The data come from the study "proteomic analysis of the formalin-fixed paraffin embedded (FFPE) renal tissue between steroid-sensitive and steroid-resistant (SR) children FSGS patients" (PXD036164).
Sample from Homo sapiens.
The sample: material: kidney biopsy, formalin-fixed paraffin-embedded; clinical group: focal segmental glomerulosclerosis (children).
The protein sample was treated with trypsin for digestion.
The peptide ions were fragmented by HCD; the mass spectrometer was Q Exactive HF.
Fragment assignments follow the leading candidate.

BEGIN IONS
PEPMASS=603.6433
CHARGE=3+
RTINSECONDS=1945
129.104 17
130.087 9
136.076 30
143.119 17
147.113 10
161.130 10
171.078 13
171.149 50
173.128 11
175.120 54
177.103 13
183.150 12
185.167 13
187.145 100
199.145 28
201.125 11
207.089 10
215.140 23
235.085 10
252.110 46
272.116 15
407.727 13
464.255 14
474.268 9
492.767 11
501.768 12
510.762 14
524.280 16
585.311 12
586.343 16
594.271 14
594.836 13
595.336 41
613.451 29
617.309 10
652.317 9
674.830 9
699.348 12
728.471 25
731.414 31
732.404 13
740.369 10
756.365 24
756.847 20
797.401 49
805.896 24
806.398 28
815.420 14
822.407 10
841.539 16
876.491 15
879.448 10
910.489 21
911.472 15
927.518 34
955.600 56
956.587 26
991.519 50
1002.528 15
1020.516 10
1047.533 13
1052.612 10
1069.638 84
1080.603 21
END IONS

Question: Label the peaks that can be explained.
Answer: [(175.120, "y1"), (740.369, "y6"), (797.401, "y7"), (910.489, "y8"), (1047.533, "y9"), (524.280, "y9 2+"), (617.309, "y11 2+"), (674.830, "y12 2+"), (756.365, "y13 2+"), (805.896, "y14 2+"), (199.145, "b2"), (652.317, "b12 2+"), (171.149, "a2"), (136.076, "Y immonium"), (806.398, "y14 2+ 13C")]

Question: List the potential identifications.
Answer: VVVYDGEHLGSFYAPR
Probability correct: 99%

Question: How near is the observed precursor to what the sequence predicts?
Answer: Calculation gives m/z 603.6371, hence an error of +10.3 ppm.

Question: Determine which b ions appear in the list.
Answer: b2 and b12.

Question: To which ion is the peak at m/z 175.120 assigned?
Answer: Assignment for m/z 175.120: y1, i.e. the last residue (R), charge 1+.

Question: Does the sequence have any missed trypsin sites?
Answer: No.